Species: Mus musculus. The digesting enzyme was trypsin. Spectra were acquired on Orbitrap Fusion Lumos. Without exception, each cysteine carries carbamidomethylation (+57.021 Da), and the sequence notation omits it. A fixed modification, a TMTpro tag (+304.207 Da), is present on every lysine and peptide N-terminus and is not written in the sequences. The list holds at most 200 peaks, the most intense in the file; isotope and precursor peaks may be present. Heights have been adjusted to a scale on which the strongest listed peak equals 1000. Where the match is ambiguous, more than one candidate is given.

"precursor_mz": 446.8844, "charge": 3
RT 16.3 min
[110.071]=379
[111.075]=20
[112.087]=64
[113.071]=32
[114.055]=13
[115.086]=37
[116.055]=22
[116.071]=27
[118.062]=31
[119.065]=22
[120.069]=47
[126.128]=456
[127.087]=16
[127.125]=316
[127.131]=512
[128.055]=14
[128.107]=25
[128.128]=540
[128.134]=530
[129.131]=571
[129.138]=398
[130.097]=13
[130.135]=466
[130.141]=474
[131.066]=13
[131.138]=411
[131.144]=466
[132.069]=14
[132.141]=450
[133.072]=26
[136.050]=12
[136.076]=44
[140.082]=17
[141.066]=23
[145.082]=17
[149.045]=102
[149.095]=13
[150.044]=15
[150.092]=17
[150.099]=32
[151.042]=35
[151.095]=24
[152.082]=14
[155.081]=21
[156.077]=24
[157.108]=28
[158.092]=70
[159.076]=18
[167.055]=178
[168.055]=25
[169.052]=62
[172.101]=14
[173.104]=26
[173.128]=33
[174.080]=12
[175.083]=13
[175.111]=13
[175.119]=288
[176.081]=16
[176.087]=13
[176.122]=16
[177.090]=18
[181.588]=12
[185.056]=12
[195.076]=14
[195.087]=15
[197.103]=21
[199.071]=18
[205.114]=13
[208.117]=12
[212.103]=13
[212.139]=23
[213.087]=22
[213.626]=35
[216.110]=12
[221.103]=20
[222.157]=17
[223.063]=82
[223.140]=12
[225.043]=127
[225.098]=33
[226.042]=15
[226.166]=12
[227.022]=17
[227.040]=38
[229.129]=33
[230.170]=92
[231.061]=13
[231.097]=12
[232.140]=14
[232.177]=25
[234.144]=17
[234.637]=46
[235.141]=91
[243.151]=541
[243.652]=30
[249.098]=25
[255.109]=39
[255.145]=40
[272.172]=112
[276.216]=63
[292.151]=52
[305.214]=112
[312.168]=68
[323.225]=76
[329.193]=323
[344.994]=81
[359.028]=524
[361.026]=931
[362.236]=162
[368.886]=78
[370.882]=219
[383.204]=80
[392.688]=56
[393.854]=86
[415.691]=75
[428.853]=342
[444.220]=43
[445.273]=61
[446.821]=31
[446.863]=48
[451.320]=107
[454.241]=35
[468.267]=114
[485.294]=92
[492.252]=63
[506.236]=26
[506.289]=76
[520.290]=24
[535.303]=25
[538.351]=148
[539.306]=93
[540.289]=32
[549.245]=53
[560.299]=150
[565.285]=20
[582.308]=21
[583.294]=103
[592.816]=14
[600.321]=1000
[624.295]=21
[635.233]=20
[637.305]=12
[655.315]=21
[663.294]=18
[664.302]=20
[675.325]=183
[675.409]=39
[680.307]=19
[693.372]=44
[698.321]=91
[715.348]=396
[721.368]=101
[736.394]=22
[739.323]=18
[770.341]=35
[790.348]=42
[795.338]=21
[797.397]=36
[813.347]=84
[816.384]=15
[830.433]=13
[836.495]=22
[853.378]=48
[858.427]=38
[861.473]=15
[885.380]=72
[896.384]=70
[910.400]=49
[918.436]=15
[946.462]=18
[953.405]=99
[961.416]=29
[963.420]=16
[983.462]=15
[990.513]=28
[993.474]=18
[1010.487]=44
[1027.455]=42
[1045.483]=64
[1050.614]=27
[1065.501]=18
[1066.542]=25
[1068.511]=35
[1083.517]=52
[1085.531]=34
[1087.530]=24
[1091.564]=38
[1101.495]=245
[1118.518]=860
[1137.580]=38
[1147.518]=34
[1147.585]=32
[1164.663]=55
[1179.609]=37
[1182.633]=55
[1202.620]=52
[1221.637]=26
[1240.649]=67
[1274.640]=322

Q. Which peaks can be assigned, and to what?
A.
mz,ion
175.119,y1+
272.172,y2+
329.193,y3+
485.294,y4+
243.151,y4++
600.321,y5+
715.348,y6+
415.691,y7++
362.236,b1+
624.295,b3+
739.323,b4+
157.108,y1-H2O+
158.092,y1-NH3+
255.145,y2-NH3+
312.168,y3-NH3+
468.267,y4-NH3+
234.637,y4-NH3++
582.308,y5-H2O+
583.294,y5-NH3+
292.151,y5-NH3++
698.321,y6-NH3+
813.347,y7-NH3+
445.273,b2-CH4SO+
560.299,b3-CH4SO+
675.325,b4-CH4SO+
790.348,b5-CH4SO+
112.087,imm(R-NH3)
305.214,whole tag
126.128,tag reporter
127.125,tag reporter
127.131,tag reporter
128.128,tag reporter
128.134,tag reporter
129.131,tag reporter
129.138,tag reporter
130.135,tag reporter
130.141,tag reporter
131.138,tag reporter
131.144,tag reporter
132.141,tag reporter
176.122,y1+ isotope
243.652,y4++ isotope

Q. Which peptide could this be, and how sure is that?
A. GM[Oxidation]DDDRGPR
Confidence: very strong
Competing matches: none